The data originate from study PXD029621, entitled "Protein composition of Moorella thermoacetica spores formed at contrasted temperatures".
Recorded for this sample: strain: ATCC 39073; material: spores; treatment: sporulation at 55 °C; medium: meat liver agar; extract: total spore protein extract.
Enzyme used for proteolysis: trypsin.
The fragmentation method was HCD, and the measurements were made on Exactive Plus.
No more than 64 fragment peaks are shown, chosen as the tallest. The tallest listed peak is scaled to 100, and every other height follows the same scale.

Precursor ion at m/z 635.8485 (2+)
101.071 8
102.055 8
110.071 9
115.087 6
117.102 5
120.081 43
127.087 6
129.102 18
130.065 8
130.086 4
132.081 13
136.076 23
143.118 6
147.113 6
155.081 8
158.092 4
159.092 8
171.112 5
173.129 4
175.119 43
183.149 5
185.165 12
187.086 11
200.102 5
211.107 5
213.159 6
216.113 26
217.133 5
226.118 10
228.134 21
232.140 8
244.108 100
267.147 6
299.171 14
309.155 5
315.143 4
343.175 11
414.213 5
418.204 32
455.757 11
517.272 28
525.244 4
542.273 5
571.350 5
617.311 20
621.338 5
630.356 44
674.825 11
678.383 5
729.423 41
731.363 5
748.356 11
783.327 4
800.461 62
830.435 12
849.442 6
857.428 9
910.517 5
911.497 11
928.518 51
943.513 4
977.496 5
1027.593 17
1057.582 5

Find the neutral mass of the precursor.
By the relation M = (m/z − 1.00728) × 2, M is 1269.682 Da.

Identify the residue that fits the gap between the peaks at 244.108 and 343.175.
The gap amounts to 99.067; the matching residue is valine (V) at residue mass 99.068.

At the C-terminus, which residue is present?
Arginine (R).

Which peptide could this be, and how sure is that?
GWVQAVIVGADR
Confidence in the match: 99%

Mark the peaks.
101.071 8 imm Q
102.055 8 ?
110.071 9 ?
115.087 6 ?
117.102 5 ?
120.081 43 ?
127.087 6 ?
129.102 18 ?
130.065 8 ?
130.086 4 ?
132.081 13 ?
136.076 23 ?
143.118 6 internal-AV-CO
147.113 6 ?
155.081 8 ?
158.092 4 y1-NH3
159.092 8 imm W
171.112 5 internal-AV
173.129 4 ?
175.119 43 y1
183.149 5 ?
185.165 12 internal-VI-CO
187.086 11 ?
200.102 5 internal-QA
211.107 5 ?
213.159 6 internal-VI
216.113 26 a2
217.133 5 ?
226.118 10 ?
228.134 21 internal-VQ
232.140 8 ?
244.108 100 b2
267.147 6 ?
299.171 14 internal-VQA
309.155 5 ?
315.143 4 ?
343.175 11 b3
414.213 5 internal-WVQ
418.204 32 y4
455.757 11 y9-H2O^2
517.272 28 y5
525.244 4 b5-NH3
542.273 5 b5
571.350 5 ?
617.311 20 ?
621.338 5 ?
630.356 44 y6
674.825 11 ?
678.383 5 ?
729.423 41 y7
731.363 5 ?
748.356 11 ?
783.327 4 ?
800.461 62 y8
830.435 12 ?
849.442 6 ?
857.428 9 ?
910.517 5 b9
911.497 11 y9-NH3
928.518 51 y9
943.513 4 ?
977.496 5 ?
1027.593 17 y10
1057.582 5 ?